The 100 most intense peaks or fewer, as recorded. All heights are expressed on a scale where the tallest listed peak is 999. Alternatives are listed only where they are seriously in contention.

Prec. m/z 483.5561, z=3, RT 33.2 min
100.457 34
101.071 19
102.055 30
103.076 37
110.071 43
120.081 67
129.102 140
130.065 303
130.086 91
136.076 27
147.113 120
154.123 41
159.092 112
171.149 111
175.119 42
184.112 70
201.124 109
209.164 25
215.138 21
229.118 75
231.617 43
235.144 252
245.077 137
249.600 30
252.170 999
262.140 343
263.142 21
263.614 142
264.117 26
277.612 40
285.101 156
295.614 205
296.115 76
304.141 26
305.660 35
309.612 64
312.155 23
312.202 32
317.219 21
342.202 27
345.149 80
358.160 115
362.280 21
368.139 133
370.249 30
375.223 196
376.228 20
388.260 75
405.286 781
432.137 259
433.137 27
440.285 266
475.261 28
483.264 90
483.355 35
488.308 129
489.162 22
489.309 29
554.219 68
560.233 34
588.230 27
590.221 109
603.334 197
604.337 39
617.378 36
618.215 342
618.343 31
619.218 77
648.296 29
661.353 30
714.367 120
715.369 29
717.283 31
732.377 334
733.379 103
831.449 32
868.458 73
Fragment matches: imm(E) = 102.055, imm(H) = 110.071, y1-H2O = 129.102, y1-NH3 = 130.086, y1 = 147.113, imm(W) = 159.092, y2 = 262.140, y2 isotope = 263.142, b2 = 285.101, b4 2+ = 309.612, int DLL = 342.202, int EDL = 358.160, b3-CH4SO = 368.139, y3 = 375.223, y3 isotope = 376.228, b3 = 432.137, b3 isotope = 433.137, y4 = 488.308, y4 isotope = 489.309, b4-CH4SO = 554.219, a4 = 590.221, y5 = 603.334, y5 isotope = 604.337, b4 = 618.215, b4 isotope = 619.218, y6-H2O = 714.367, y6-H2O isotope = 715.369, b5 = 717.283, y6 = 732.377, y6 isotope = 733.379, y7 = 831.449
Call: M[Oxidation]HM[Oxidation]WVEDLLDK - 0.99
Monoisotopic mass: 1447.6476 Da
Explained intensity: 43%
Bond coverage: 9 of 10
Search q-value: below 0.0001
Protein match: Prenylcysteine oxidase 1 (Pcyox1, Q9CQF9)
Location: 152-162
Species: Mus musculus
Measured neutral mass: 1447.646 Da

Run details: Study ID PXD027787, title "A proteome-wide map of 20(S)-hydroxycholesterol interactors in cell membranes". Sample from Mus musculus. Recorded for this sample: strain: NIH3T3; material: cell lysate; extract: biotinylated 20(S)-hydroxycholesterol probe pulldown. Proteolysis: trypsin. For these spectra the fragmentation method was HCD.